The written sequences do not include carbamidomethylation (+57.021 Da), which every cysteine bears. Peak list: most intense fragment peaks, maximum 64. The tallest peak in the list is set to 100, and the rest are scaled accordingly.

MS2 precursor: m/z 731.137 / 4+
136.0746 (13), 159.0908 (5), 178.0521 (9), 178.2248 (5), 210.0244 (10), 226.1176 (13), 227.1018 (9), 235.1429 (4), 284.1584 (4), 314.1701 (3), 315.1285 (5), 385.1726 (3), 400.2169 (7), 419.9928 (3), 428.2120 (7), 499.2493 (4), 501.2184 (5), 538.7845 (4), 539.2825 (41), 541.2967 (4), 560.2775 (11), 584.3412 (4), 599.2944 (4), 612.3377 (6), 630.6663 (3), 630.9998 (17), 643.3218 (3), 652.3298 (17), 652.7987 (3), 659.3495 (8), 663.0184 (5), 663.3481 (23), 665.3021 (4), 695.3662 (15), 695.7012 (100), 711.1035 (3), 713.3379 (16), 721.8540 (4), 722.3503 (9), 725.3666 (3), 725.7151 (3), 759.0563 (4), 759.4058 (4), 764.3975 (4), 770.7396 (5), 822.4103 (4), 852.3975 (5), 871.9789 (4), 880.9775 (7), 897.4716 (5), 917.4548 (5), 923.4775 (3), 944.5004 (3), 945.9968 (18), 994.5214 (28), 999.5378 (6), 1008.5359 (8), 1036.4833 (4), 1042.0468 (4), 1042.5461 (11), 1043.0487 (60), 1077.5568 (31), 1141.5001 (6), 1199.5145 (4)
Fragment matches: 226.12 (internal PQ), 284.16 (y6-NH3++), 315.13 (b4+), 400.22 (y4+), 428.21 (b5+), 541.30 (b6+), 584.34 (y6+), 612.34 (b7+), 631.00 (y18+++), 663.35 (y19+++), 695.70 (y20+++), 770.74 (y22+++), 897.47 (y17++), 946.00 (y18++), 994.52 (y19++), 1043.05 (y20++)
What it could be: {"GAEGILAPQPPPPQQHQER[+10.0083]PGAAAIGSAR[+10.0083]": "90%"}
Molecular formula: C113[13C]12H201N33[15N]8O39 | Calculated mass: 2920.5171 Da | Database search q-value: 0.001 | Protein: Ataxin-2-like protein (ATXN2L, Q8WWM7) | Species: Homo sapiens | Residues whose order the peaks leave open: G1-G4, P8-Q9, P13-A23, A24-I25, G26-R29

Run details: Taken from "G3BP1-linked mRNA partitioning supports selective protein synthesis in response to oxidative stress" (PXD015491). The sample material stems from Homo sapiens. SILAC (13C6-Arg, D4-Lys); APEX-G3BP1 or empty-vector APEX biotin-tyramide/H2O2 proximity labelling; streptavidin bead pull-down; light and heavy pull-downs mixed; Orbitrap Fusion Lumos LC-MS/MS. The proteins had been digested by trypsin. How were the spectra acquired? On Orbitrap Fusion Lumos, using HCD.